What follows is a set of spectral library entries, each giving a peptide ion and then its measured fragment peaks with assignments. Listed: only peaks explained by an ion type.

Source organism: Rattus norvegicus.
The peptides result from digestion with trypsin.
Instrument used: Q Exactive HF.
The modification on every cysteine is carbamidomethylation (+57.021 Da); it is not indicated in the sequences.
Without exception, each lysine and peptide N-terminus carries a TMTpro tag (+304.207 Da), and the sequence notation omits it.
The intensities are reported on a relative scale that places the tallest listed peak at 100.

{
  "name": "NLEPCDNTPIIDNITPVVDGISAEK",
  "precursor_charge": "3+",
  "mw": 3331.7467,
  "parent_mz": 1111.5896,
  "data": [[169.133, 9, "int(PV-CO)"], [183.149, 13, "int(PI-CO)"], [197.128, 9, "int(PV)"], [199.107, 2, "int(TP)"], [211.144, 11, "int(PI)"], [228.134, 2, "int(NI)"], [230.077, 3, "int(DN)"], [258.090, 2, "int(PC)"], [296.196, 5, "int(PVV)"], [298.176, 4, "int(TPV)"], [305.214, 3, "intact tag"], [312.192, 2, "int(TPI)"], [324.228, 5, "int(PII)"], [329.182, 2, "int(NIT)"], [343.161, 7, "int(IDN)"], [373.117, 3, "int(PCD)"], [397.244, 2, "int(TPVV)"], [411.223, 8, "int(PVVD)"], [419.257, 9, "b1"], [439.254, 13, "int(PIID)"], [444.208, 4, "int(DNIT)"], [451.319, 21, "y1"], [456.245, 3, "int(IIDN)"], [468.245, 5, "int(PVVDG)"], [487.160, 5, "int(PCDN)"], [504.346, 2, "a2"], [532.341, 11, "b2"], [553.297, 9, "int(PIIDN)"], [562.351, 2, "y2-H2O"], [580.362, 20, "y2"], [581.328, 3, "int(PVVDGI)"], [588.208, 6, "int(PCDNT)"], [633.389, 6, "a3"], [651.400, 21, "y3"], [661.383, 100, "b3"], [666.382, 8, "int(PIIDNI)"], [720.421, 2, "y4-H2O"], [738.431, 58, "y4"], [758.436, 2, "b4"], [851.515, 6, "y5"], [908.536, 29, "y6"], [918.466, 8, "b5"], [1005.552, 2, "y7-H2O"], [1023.564, 23, "y7"], [1033.492, 16, "b6"], [1122.631, 14, "y8"], [1129.517, 2, "b7-H2O"], [1147.536, 17, "b7"], [1220.589, 6, "a8"], [1221.700, 2, "y9"], [1230.572, 26, "b8-H2O"], [1248.584, 75, "b8"], [1300.743, 3, "y10-H2O"], [1318.753, 50, "y10"], [1327.621, 3, "b9-H2O"], [1345.636, 2, "b9"], [1401.792, 2, "y11-H2O"], [1419.800, 19, "y11"], [1430.725, 2, "a10"], [1440.702, 8, "b10-H2O"], [1458.720, 12, "b10"], [1553.787, 4, "b11-H2O"], [1571.804, 5, "b11"], [1668.814, 5, "b12-H2O"], [1686.829, 2, "b12"], [1783.852, 3, "b13-NH3"], [1800.874, 3, "b13"], [1896.939, 3, "b14-NH3"], [1913.957, 9, "b14"], [1997.980, 4, "b15-NH3"]]
}
Reliability: almost certain, 99%

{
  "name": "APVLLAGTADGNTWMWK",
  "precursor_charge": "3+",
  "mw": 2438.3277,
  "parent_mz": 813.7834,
  "data": [[159.076, 2, "int(GT)"], [159.092, 15, "Imm-W"], [216.098, 4, "int(NT)"], [242.150, 2, "int(LAG)"], [260.139, 2, "int(TW-CO)"], [273.119, 3, "int(GNT)"], [288.134, 3, "int(TW)"], [305.214, 6, "intact tag"], [310.213, 2, "int(PVL)"], [345.140, 2, "int(GTAD)"], [348.256, 6, "a1"], [376.251, 33, "b1"], [388.146, 3, "int(DGNT)"], [451.320, 47, "y1"], [473.304, 2, "b2"], [544.377, 5, "a3"], [572.373, 41, "b3"], [620.373, 3, "y2-NH3"], [637.399, 70, "y2"], [657.462, 5, "a4"], [685.457, 100, "b4"], [768.440, 51, "y3"], [770.546, 3, "a5"], [798.541, 61, "b5"], [869.578, 42, "b6"], [926.599, 16, "b7"], [954.519, 23, "y4"], [999.652, 2, "a8"], [1009.637, 8, "b8-H2O"], [1027.647, 11, "b8"], [1037.556, 2, "y5-H2O"], [1055.568, 8, "y5"], [1080.674, 8, "b9-H2O"], [1098.686, 4, "b9"], [1152.579, 2, "y6-NH3"], [1169.610, 2, "y6"], [1195.701, 4, "b10-H2O"], [1209.595, 6, "y7-NH3"], [1213.711, 8, "b10"], [1226.630, 4, "y7"], [1252.722, 1, "b11-H2O"], [1270.734, 4, "b11"], [1324.625, 6, "y8-NH3"], [1341.659, 5, "y8"], [1384.775, 3, "b12"], [1395.660, 5, "y9-NH3"], [1412.693, 2, "y9"], [1467.813, 17, "b13-H2O"], [1485.823, 12, "b13"], [1653.892, 6, "b14-H2O"]]
}
Reliability: almost certain, 99%

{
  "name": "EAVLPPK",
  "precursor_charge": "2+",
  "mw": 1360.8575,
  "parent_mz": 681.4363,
  "data": [[305.214, 8, "intact tag"], [406.262, 3, "a1"], [434.257, 16, "b1"], [451.320, 29, "y1"], [477.299, 3, "a2"], [505.294, 25, "b2"], [548.373, 23, "y2"], [576.368, 9, "a3"], [604.363, 50, "b3"], [627.415, 3, "y3-H2O"], [645.426, 100, "y3"], [689.452, 5, "a4"], [717.447, 57, "b4"], [758.510, 14, "y4"], [814.499, 2, "b5"], [857.581, 1, "y5"], [928.617, 2, "y6"], [1361.862, 61, "parent"]]
}
Reliability: almost certain, 99%

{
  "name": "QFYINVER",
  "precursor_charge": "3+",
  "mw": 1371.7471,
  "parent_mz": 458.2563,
  "data": [[112.087, 3, "Imm-R-NH3"], [120.081, 54, "Imm-F"], [136.076, 100, "Imm-Y"], [158.092, 7, "y1-NH3"], [175.119, 26, "y1"], [186.124, 7, "int(NV-CO)"], [201.123, 2, "int(VE-CO)"], [214.118, 4, "int(NV)"], [228.134, 4, "int(IN)"], [229.118, 2, "int(VE)"], [287.135, 8, "y2-NH3"], [304.162, 7, "y2"], [305.214, 14, "intact tag"], [327.202, 2, "int(INV)"], [343.160, 2, "int(NVE)"], [386.204, 3, "y3-NH3"], [403.230, 10, "y3"], [405.278, 13, "a1"], [433.273, 91, "b1"], [500.245, 5, "y4-NH3"], [517.272, 20, "y4"], [552.346, 22, "a2"], [580.341, 27, "b2"], [630.356, 13, "y5"], [715.409, 3, "a3"], [743.404, 5, "b3"], [793.421, 2, "y6"]]
}
Reliability: almost certain, 99%

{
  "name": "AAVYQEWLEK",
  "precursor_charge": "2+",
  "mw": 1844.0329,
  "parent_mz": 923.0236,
  "data": [[136.076, 13, "Imm-Y"], [159.092, 5, "Imm-W"], [258.108, 2, "int(QE)"], [292.129, 4, "int(YQ)"], [305.214, 18, "intact tag"], [348.256, 10, "a1"], [376.251, 33, "b1"], [419.293, 4, "a2"], [421.171, 3, "int(YQE)"], [447.288, 44, "b2"], [451.320, 39, "y1"], [518.362, 8, "a3"], [546.358, 54, "b3"], [562.352, 4, "y2-H2O"], [580.362, 30, "y2"], [681.426, 6, "a4"], [693.446, 28, "y3"], [709.420, 34, "b4"], [809.484, 5, "a5"], [837.478, 29, "b5"], [879.525, 31, "y4"], [914.018, 4, "parent-H2O++"], [938.526, 7, "a6"], [966.521, 52, "b6"], [990.558, 4, "y5-H2O"], [1008.568, 20, "y5"], [1119.602, 5, "y6-NH3"], [1124.607, 12, "a7"], [1136.627, 15, "y6"], [1152.601, 26, "b7"], [1265.685, 18, "b8"], [1299.693, 23, "y7"], [1394.727, 16, "b9"], [1398.764, 7, "y8"], [1469.797, 10, "y9"], [1845.039, 100, "parent"]]
}
Reliability: almost certain, 99%